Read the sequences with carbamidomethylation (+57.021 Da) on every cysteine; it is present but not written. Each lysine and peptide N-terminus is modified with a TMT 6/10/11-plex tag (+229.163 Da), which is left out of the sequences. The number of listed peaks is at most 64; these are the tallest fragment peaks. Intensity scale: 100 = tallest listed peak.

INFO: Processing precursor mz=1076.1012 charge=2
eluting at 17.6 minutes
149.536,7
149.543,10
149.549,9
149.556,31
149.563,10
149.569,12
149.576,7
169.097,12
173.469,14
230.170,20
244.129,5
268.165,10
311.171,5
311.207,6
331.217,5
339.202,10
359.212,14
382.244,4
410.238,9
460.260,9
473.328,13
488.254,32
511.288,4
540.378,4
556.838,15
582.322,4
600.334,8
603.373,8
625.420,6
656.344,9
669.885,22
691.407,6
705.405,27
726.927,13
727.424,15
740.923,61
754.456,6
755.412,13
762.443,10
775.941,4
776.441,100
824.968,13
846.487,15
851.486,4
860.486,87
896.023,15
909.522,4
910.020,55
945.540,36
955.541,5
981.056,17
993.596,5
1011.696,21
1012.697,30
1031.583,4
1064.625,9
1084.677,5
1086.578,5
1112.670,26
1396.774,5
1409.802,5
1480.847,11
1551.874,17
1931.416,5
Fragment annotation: [(600.334, "y_7"), (359.212, "b_1 +E"), (488.254, "b_2 +E"), (656.344, "b_4 +PA"), (755.412, "b_5 +V"), (1112.670, "b_6 +K"), (1409.802, "b_9 +PEA"), (705.405, "b_9²⁺"), (1480.847, "b_10 +A"), (740.923, "b_10²⁺"), (1551.874, "b_11 +A"), (776.441, "b_11²⁺"), (824.968, "b_12²⁺ +P"), (860.486, "b_13²⁺ +A"), (910.020, "b_14²⁺ +V"), (945.540, "b_15²⁺ +A"), (981.056, "b_16²⁺ +A"), (1031.583, "b_17²⁺ +T"), (244.129, "y_3-H2O"), (582.322, "y_7-H2O"), (851.486, "b_13-H2O²⁺"), (331.217, "a_1"), (460.260, "a_2"), (1084.677, "a_6"), (169.097, "int. PA"), (268.165, "int. PAV"), (311.171, "int. AAAP"), (339.202, "int. APAV"), (410.238, "int. PAVAA"), (511.288, "int. PAVAAT"), (625.420, "int. PAVK"), (230.170, "whole tag")]
Shortlist:
- EEPAVKPEAAAPAVAATA 99%
Mods: only the fixed ones | Calculated monoisotopic mass: 2150.1989 Da | Matched intensity: 65% | Organism: Chaetomium thermophilum

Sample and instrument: This sample is of Thermochaetoides thermophila origin. Sample conditions: strain: CGMCC 3.17990; material: mycelium; medium: CCM medium; time: 3 days growth; temperature: 30, 50 and 55 °C mixed in one TMT set; fraction: 6. Proteins were digested with trypsin. Spectra were recorded on Q Exactive Plus using HCD fragmentation.